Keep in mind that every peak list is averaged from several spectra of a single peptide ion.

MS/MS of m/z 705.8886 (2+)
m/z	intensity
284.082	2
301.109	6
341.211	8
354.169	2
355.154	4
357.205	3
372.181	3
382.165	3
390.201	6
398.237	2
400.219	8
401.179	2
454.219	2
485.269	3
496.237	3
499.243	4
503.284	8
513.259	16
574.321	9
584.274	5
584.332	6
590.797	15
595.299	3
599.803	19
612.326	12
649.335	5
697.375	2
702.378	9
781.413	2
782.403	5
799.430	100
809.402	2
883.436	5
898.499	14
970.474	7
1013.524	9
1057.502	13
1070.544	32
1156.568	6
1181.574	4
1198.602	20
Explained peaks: 390.201 (y3+ +TNR), 503.284 (y4+ +L), 574.321 (y5+ +A), 702.378 (y6+ +Q), 799.430 (y7+ +P), 400.219 (y7++), 898.499 (y8+ +V), 1013.524 (y9+ +D), 1070.544 (y10+ +G), 1198.602 (y11+ +Q), 599.803 (y11++), 649.335 (y12++ +V), 341.211 (b3+ +IVQ), 398.237 (b4+ +G), 513.259 (b5+ +D), 612.326 (b6+ +V), 485.269 (y4-H2O+), 781.413 (y7-H2O+), 782.403 (y7-NH3+), 1181.574 (y11-NH3+), 590.797 (y11-H2O++), 496.237 (b5-NH3+), 595.299 (b6-NH3+), 584.332 (a6+), 301.109 (int(QGD))
Peptide call: IVQGDVPQALTNR
Match confidence: high
Chemical formula: C60H103N19O20
Backbone bonds with an ion: 10 of 12

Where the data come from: The sample is from Zea mays. The fragmentation method was CID.